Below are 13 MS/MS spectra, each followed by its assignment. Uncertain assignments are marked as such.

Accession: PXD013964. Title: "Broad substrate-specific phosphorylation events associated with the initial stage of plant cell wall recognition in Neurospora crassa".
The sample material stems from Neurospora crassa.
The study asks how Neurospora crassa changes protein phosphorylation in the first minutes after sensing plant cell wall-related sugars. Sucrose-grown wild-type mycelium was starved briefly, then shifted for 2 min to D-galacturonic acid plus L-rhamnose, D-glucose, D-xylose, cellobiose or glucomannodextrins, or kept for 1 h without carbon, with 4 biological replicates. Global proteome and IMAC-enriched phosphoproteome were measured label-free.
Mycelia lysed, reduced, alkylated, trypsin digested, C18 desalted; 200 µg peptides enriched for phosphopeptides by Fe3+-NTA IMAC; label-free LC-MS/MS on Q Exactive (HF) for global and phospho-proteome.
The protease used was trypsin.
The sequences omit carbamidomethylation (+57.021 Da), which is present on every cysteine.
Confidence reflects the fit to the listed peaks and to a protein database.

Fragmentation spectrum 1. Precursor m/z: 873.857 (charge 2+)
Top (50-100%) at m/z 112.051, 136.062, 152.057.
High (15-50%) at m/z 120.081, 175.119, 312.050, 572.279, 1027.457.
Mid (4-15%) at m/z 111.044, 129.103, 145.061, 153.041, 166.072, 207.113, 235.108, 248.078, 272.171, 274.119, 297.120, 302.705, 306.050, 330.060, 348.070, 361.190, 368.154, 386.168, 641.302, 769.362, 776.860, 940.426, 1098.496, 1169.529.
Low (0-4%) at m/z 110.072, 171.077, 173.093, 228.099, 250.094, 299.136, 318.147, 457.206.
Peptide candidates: {"FSGSTAASGNQS[+79.9663]PNGER": 0.99}
Matched intensity: 27%
Cleavages seen: 4 of 16
Precursor neutral mass: 1745.699 Da
Peak labels: 572.279 y5; 120.081 F immonium; 1027.457 y10-H3PO4; 175.119 y1; 1098.496 y11-H3PO4; 940.426 y9-H3PO4; 274.119 b3-H2O; 1169.529 y12-H3PO4; 207.113 a2; 235.108 b2; 641.302 y6-H3PO4; 361.190 y3; 769.362 y7-H3PO4

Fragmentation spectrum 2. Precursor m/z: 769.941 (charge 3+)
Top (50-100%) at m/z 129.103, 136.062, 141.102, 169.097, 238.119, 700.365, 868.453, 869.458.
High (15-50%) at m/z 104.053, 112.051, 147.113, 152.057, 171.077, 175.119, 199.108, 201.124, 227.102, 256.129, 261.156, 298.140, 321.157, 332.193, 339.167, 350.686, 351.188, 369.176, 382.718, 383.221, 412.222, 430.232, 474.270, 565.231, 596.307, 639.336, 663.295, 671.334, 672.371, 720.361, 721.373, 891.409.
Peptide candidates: {"KNDDS[+79.9663]DDEDDGMDIDDNTAK": 0.60}
Precursor neutral mass: 2306.801 Da
Peak labels: 129.103 y1-H2O; 891.409 y8; 663.295 y6; 171.077 b3-NH3^2+; 104.053 M immonium; 201.124 y2-NH3; 147.113 y1

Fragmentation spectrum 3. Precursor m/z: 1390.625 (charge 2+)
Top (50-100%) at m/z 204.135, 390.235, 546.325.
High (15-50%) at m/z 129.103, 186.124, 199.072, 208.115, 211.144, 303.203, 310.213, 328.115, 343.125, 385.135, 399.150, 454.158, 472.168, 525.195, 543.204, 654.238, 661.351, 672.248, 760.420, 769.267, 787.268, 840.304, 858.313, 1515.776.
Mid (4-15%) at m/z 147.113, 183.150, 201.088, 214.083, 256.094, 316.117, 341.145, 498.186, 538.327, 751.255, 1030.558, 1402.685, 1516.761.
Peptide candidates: {"S[+79.9663]GSEEAEDAPLVLDEQGNVVDGVSVGK": 0.60, "SGS[+79.9663]EEAEDAPLVLDEQGNVVDGVSVGK": 0.40}
Precursor neutral mass: 2779.235 Da
Peak labels, taking the likeliest candidate: 390.235 y4; 204.135 y2; 546.325 y6; 472.168 b5-H3PO4; 858.313 b9-H3PO4; 661.351 y7; 543.204 b6-H3PO4; 760.420 y8; 129.103 y1-H2O; 672.248 b7-H3PO4; 303.203 y3; 343.125 b4-H3PO4; 787.268 b8-H3PO4; 211.144 internal PL; 1515.776 y15; 186.124 y2-H2O; 310.213 internal PLV; 147.113 y1; 201.088 internal EA; 1030.558 y11; 1402.685 y14; 316.117 internal AED; 183.150 internal PL-CO; 214.083 b3-H3PO4; 538.327 internal PLVLD

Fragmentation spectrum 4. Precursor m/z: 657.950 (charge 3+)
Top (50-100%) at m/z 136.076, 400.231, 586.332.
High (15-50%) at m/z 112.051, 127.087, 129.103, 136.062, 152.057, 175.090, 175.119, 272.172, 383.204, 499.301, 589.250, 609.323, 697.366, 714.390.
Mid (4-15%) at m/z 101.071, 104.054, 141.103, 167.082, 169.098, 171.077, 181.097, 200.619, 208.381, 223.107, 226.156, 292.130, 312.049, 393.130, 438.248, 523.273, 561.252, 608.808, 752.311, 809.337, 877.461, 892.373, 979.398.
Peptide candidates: {"S[+79.9663]RS[+79.9663]PVYGTSYQSVPAGR": 0.99}
Matched intensity: 59%
Cleavages seen: 6 of 16
Precursor neutral mass: 1970.828 Da
Peak labels: 136.076 Y immonium; 400.231 y4; 586.332 y6; 714.390 y7; 589.250 b5-H3PO4; 175.119 y1; 383.204 y4-NH3; 499.301 y5; 697.366 y7-NH3; 101.071 Q immonium; 752.311 b6-H3PO4; 200.619 y4^2+; 393.130 b3-H3PO4; 169.098 internal PA; 877.461 y8; 141.103 internal PA-CO; 292.130 internal YQ; 809.337 b7-H3PO4

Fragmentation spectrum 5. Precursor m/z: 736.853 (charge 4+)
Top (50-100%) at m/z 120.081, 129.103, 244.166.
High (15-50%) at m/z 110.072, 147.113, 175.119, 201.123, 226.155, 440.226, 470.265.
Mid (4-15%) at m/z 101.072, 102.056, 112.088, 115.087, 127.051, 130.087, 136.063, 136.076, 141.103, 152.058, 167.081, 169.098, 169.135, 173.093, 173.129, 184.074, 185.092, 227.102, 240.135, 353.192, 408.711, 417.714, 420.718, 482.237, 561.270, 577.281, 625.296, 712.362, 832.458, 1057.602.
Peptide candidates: {"RVS[+79.9663]DHKEESAQVSQKPKPS[+79.9663]PVPEPK": 0.95, "RVS[+79.9663]DHKEESAQVS[+79.9663]QKPKPSPVPEPK": 0.05}
Matched intensity: 74%
Cleavages seen: 3 of 24
Precursor neutral mass: 2943.383 Da
Peak labels, taking the likeliest candidate: 129.103 y1-H2O; 120.081 b2-NH3^2+; 244.166 y2; 110.072 H immonium; 226.155 y2-H2O; 470.265 y4; 147.113 y1; 440.226 b4-H3PO4; 353.192 b6-H3PO4^2+; 625.296 b11-H3PO4^2+; 130.087 y1-NH3; 227.102 internal PE; 561.270 b10-H3PO4^2+; 417.714 b7-H3PO4^2+; 577.281 b5-H3PO4; 101.072 Q immonium; 102.056 E immonium; 832.458 y8-H3PO4; 712.362 parent-H3PO4^4+; 112.088 R-NH3 immonium; 1057.602 y10-H3PO4; 482.237 b8-H3PO4^2+

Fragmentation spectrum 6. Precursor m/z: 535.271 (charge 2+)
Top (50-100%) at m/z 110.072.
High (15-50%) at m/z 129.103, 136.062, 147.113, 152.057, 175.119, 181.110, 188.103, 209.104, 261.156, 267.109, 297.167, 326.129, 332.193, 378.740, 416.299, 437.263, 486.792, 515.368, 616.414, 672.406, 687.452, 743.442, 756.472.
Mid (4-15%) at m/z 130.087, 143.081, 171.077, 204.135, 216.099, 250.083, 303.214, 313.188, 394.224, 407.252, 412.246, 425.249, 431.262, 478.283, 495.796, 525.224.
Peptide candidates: {"NTS[+79.9663]ATVLKR": 0.90}
Matched intensity: 31%
Cleavages seen: 7 of 8
Precursor neutral mass: 1068.527 Da
Peak labels: 175.119 y1; 378.740 y7-H3PO4^2+; 687.452 y6; 756.472 y7-H3PO4; 616.414 y5; 416.299 y3; 515.368 y4; 188.103 a2; 303.214 y2; 216.099 b2

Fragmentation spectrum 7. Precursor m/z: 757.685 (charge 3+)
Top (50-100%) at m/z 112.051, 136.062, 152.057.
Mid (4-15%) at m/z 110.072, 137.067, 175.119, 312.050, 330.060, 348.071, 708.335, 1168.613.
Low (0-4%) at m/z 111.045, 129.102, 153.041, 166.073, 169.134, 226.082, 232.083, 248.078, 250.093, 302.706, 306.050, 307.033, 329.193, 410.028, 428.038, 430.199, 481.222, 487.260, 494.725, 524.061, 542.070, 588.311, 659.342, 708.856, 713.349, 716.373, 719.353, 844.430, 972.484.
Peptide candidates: {"QGNRSQNHT[+79.9663]PVQQQTSAPGR": 0.70, "QGNRS[+79.9663]QNHTPVQQQTSAPGR": 0.15}
Precursor neutral mass: 2270.033 Da
Peak labels, taking the likeliest candidate: 1168.613 y11; 110.072 H immonium; 175.119 y1; 329.193 y3; 588.311 y6; 844.430 y8; 487.260 y5; 972.484 y9; 716.373 y7

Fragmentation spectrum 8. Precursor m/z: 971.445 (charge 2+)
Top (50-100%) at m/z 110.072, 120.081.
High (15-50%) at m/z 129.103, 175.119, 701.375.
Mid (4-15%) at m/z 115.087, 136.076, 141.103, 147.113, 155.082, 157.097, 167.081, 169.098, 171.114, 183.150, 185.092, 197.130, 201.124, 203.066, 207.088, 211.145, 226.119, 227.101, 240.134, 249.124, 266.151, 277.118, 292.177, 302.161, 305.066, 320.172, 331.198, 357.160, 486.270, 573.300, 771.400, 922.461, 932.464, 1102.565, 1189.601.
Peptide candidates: {"HS[+79.9663]ISFTSGLSGSPPGAGFR": 0.85}
Matched intensity: 61%
Cleavages seen: 6 of 18
Precursor neutral mass: 1940.875 Da
Peak labels: 120.081 F immonium; 110.072 H immonium; 175.119 y1; 701.375 y7; 207.088 b2-H3PO4; 922.461 parent-H3PO4^2+; 226.119 internal PGA; 167.081 internal SP-H2O; 932.464 y10; 305.066 b2; 249.124 internal FT; 1189.601 y13; 1102.565 y12; 185.092 internal SP; 157.097 internal SP-CO; 320.172 b3-H3PO4; 155.082 internal PG; 201.124 internal IS; 171.114 internal GL

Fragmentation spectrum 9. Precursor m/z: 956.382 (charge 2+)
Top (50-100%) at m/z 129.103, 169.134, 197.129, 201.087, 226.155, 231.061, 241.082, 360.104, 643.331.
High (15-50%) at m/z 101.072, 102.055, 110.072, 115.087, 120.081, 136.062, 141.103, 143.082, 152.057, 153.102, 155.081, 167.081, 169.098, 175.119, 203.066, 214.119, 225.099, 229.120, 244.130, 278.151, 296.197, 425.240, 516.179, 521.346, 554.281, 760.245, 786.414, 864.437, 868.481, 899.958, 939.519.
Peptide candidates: {"DDEMT[+79.9663]DADAPKPVVEEA": 0.90}
Matched intensity: 40%
Cleavages seen: 5 of 16
Precursor neutral mass: 1910.749 Da
Peak labels: 201.087 y2-H2O; 360.104 b3; 231.061 b2; 643.331 y6; 296.197 internal PVV; 102.055 E immonium; 521.346 internal PKPVV; 203.066 a2; 425.240 internal PVVE; 868.481 y8; 554.281 y11-H2O^2+; 760.245 b7-H3PO4; 939.519 y9

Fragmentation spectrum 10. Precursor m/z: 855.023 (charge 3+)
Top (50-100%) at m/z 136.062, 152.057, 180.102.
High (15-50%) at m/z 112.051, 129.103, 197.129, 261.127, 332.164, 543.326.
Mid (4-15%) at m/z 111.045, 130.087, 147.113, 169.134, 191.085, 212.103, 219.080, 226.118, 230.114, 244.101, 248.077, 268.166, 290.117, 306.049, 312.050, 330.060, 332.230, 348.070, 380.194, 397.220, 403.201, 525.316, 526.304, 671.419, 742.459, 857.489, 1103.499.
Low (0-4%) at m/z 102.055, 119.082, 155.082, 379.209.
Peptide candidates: {"LM[+15.9949]AATQEES[+79.9663]DEEM[+15.9949]EDAKPNGKK": 0.65, "LM[+15.9949]AAT[+79.9663]QEESDEEM[+15.9949]EDAKPNGKK": 0.25}
Precursor neutral mass: 2562.047 Da
Peak labels, taking the likeliest candidate: 543.326 y5; 261.127 b2; 332.164 b3; 129.103 y1-H2O; 197.129 b2-CH4SO; 742.459 y7; 397.220 internal KPNG; 147.113 y1; 268.166 b3-CH4SO; 526.304 y5-NH3; 857.489 y8; 130.087 y1-NH3; 671.419 y6; 290.117 internal M[+15.9949]AA; 403.201 b4; 332.230 y3; 102.055 E immonium

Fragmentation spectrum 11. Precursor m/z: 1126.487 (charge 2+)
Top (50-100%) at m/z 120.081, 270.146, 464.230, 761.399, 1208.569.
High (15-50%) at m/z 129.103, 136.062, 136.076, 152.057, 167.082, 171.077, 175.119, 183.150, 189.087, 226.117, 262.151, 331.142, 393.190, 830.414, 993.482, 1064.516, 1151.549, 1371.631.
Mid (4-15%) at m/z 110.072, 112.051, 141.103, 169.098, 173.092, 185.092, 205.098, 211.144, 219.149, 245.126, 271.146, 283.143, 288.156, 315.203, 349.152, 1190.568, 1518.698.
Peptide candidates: {"TSVFGGSFYGSAYS[+79.9663]PSIAMSR": 0.99}
Matched intensity: 75%
Cleavages seen: 7 of 20
Precursor neutral mass: 2250.959 Da
Peak labels: 761.399 y7; 120.081 F immonium; 464.230 y4; 270.146 b3-H2O; 1208.569 y12-H3PO4; 175.119 y1; 993.482 y9-H3PO4; 262.151 y2; 1371.631 y13-H3PO4; 830.414 y8-H3PO4; 136.076 Y immonium; 393.190 y3; 189.087 b2; 1064.516 y10-H3PO4; 1151.549 y11-H3PO4; 171.077 b2-H2O; 167.082 internal PS-H2O; 185.092 internal PS; 349.152 internal FGGS; 1518.698 y14-H3PO4; 288.156 b3; 205.098 internal FG; 245.126 y2-NH3

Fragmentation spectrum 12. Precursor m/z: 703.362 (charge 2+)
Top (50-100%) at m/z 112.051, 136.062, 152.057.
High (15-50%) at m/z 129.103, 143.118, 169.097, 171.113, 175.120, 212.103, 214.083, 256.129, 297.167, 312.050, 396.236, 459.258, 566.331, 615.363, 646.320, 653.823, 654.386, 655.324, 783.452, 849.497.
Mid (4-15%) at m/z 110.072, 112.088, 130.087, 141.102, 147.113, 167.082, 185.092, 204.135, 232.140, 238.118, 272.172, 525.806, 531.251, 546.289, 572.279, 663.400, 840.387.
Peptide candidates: {"RVAS[+79.9663]PAVVSPGTGK": 0.90}
Matched intensity: 31%
Cleavages seen: 4 of 13
Precursor neutral mass: 1404.709 Da
Peak labels: 129.103 y1-H2O; 396.236 b4-H3PO4; 459.258 y5; 654.386 parent-H3PO4^2+; 256.129 internal PGT; 849.497 b9-H3PO4; 546.289 y6; 204.135 y2; 147.113 y1; 663.400 b7-H3PO4; 531.251 y11-H2O^2+; 112.088 R-NH3 immonium; 238.118 internal PGT-H2O; 130.087 y1-NH3

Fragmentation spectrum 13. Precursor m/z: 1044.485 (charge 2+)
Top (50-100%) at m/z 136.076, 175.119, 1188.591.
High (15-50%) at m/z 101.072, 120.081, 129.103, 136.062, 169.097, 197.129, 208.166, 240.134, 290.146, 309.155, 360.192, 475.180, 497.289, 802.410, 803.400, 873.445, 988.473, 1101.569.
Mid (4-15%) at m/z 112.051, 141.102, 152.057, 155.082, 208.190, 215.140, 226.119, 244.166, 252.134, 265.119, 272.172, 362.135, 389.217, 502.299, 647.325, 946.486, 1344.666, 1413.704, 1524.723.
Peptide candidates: {"LTYAQS[+79.9663]GVSIDAGNELVDR": 0.98}
Matched intensity: 59%
Cleavages seen: 11 of 18
Precursor neutral mass: 2086.955 Da
Peak labels: 136.076 Y immonium; 175.119 y1; 1188.591 y11; 873.445 y8; 988.473 y9; 360.192 b3-H2O; 802.410 y7; 197.129 b2-H2O; 1101.569 y10; 290.146 y2; 101.072 Q immonium; 1344.666 y13; 265.119 internal TY; 502.299 y4; 215.140 b2; 1413.704 y14-H3PO4; 389.217 y3